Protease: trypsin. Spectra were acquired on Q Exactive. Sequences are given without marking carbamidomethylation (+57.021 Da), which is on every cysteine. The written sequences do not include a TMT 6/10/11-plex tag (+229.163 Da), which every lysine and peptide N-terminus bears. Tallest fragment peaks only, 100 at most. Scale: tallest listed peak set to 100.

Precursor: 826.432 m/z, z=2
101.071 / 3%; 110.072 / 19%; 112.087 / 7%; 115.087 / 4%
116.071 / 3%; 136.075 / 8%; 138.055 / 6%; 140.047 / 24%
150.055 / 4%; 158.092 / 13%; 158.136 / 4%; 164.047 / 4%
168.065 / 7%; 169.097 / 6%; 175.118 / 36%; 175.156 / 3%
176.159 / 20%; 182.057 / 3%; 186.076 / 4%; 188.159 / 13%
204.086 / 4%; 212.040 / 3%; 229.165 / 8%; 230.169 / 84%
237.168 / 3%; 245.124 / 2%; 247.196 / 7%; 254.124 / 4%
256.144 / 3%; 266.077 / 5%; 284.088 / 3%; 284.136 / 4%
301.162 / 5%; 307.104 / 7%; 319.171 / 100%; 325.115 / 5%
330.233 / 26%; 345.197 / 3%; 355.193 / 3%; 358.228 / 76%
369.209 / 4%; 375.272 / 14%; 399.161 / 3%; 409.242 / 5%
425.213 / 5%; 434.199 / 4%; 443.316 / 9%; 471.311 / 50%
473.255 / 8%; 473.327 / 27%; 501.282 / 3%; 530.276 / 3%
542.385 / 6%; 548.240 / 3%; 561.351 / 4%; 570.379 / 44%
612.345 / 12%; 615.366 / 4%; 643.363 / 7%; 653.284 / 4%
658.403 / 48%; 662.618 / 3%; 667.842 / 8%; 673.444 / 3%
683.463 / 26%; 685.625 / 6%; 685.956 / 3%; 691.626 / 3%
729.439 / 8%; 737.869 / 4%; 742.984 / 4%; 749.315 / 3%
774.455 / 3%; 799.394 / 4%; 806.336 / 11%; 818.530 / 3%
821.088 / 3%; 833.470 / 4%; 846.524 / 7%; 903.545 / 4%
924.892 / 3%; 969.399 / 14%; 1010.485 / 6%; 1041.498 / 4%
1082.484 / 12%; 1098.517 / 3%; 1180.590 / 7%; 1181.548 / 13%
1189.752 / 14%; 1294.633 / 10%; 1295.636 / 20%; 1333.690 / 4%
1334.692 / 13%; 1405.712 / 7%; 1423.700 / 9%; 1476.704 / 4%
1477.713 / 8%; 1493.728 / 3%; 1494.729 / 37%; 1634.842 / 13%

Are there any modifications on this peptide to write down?
Nope.

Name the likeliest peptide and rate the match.
QIVLYGSNNDGSR, probability 0.99

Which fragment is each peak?
y3 319.171
whole tag 230.169
b1 358.228
b2 471.311
b3 570.379
y1 175.118
a1 330.233
b4 683.463
y9 969.399
y1-17 158.092
y11 1181.548
y10 1082.484
y8 806.336
y12 1294.633
a2 443.316
imm Y 136.075
b5 846.524
imm R-17 112.087
a3 542.385
y3-18 301.162
b10 1333.690
y4 434.199
b6 903.545
imm Q 101.071
y7 749.315
a5 818.530
y5 548.240
y2-17 245.124

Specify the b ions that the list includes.
b1, b2, b3, b4, b5, b6 and b10.

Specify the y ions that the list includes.
y1, y3, y4, y5, y7, y8, y9, y10, y11 and y12.

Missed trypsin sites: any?
No site was missed.

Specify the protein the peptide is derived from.
Phosphatidylinositol-glycan biosynthesis class W protein (NEMVEDRAFT_v1g209576, A7SB56), residues 287 to 299.